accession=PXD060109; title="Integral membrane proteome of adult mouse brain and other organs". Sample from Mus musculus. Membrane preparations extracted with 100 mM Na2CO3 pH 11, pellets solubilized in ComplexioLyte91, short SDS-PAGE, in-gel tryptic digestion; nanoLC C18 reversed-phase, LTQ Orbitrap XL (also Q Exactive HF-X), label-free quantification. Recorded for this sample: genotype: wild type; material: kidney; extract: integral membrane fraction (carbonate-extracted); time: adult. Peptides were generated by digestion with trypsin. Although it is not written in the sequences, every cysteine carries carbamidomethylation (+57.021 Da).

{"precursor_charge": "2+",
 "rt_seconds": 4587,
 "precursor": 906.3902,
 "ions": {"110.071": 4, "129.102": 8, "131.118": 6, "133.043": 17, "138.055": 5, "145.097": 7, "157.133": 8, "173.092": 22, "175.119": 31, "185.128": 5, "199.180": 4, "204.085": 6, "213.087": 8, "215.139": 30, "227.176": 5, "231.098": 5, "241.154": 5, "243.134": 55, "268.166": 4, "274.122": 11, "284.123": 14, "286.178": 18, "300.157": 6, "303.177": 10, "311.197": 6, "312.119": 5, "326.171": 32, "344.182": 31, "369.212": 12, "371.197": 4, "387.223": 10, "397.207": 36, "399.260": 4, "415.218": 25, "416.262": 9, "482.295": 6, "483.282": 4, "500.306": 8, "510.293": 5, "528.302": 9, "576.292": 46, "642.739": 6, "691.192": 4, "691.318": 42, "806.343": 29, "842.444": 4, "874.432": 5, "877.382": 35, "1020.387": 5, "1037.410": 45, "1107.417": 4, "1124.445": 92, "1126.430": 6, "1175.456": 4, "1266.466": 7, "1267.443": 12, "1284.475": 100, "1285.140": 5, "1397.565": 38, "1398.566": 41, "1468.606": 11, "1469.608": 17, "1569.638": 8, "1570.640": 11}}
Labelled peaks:
  175.119 y1
  303.177 y2
  416.262 y3
  576.292 y4
  691.318 y5
  806.343 y6
  877.382 y7
  1037.410 y8
  1124.445 y9
  1284.475 y10
  642.739 y10^2+
  1397.565 y11
  1468.606 y12
  1569.638 y13
  243.134 b2
  344.182 b3
  415.218 b4
  528.302 b5
  1020.387 y8-17
  1107.417 y9-17
  1266.466 y10-18
  1267.443 y10-17
  326.171 b3-18
  397.207 b4-18
  510.293 b5-18
  215.139 a2
  387.223 a4
  500.306 a5
  145.097 int TA-28
  157.133 int AL-28
  173.092 int TA
  185.128 int AL
  213.087 int ET-18
  231.098 int ET
  268.166 int TAL-18
  274.122 int LC
  286.178 int TAL
  133.043 imm. C(cam)
  1398.566 y11 iso1
  1469.608 y12 iso1
  1570.640 y13 iso1
Ranking:
1. LETALCSCADDCLQR, probability 99%
Mods: only the fixed ones | Formula: C70H118N22O28S3 | Bond coverage: 13 of 14 | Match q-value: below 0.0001 | Stretches of unproven order: L1-E2